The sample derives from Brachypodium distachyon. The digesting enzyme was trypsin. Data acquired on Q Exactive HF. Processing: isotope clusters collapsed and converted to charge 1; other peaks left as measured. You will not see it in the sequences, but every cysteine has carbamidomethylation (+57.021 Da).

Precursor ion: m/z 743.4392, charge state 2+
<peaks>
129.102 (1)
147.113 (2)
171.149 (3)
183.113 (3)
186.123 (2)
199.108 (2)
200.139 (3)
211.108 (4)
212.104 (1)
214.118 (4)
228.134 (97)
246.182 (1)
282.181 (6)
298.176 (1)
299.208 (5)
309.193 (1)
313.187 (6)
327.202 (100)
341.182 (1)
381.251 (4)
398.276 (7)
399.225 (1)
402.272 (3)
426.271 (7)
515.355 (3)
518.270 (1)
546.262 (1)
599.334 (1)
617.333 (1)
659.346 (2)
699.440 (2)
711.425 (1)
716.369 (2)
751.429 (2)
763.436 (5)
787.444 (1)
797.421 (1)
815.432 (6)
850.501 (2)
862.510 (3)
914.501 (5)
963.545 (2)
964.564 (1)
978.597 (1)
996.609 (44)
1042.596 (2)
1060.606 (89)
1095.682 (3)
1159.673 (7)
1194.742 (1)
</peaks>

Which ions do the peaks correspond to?
147.11 (y1 +K) | 246.18 (y2 +V) | 402.27 (y4 +GV) | 515.36 (y5 +L) | 763.44 (y7 +TM[+15.9949]) | 862.51 (y8 +V) | 963.55 (y9 +T) | 1060.61 (y10 +P) | 1159.67 (y11 +V) | 228.13 (b2 +LN) | 327.20 (b3 +V) | 426.27 (b4 +V) | 129.10 (y1-H2O) | 699.44 (y7-CH4SO) | 996.61 (y10-CH4SO) | 1042.60 (y10-H2O) | 1095.68 (y11-CH4SO) | 1194.74 (y12-CH4SO) | 211.11 (b2-NH3) | 309.19 (b3-H2O) | 200.14 (a2) | 299.21 (a3) | 398.28 (a4) | 186.12 (int. NV-CO) | 199.11 (int. PT) | 214.12 (int. NV) | 298.18 (int. VPT) | 313.19 (int. NVV) | 399.23 (int. PTVT) | 546.26 (int. PTVTM[+15.9949]) | 659.35 (int. PTVTM[+15.9949]L)

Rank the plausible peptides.
LNVVPTVTM[+15.9949]LGVVK (near certain)

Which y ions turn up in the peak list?
y1, y2, y4, y5, y7, y8, y9, y10 and y11.

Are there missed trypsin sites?
Zero missed sites.

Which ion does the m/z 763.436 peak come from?
m/z 763.436: y7, the last 7 residues (TMLGVVK), charge 1+.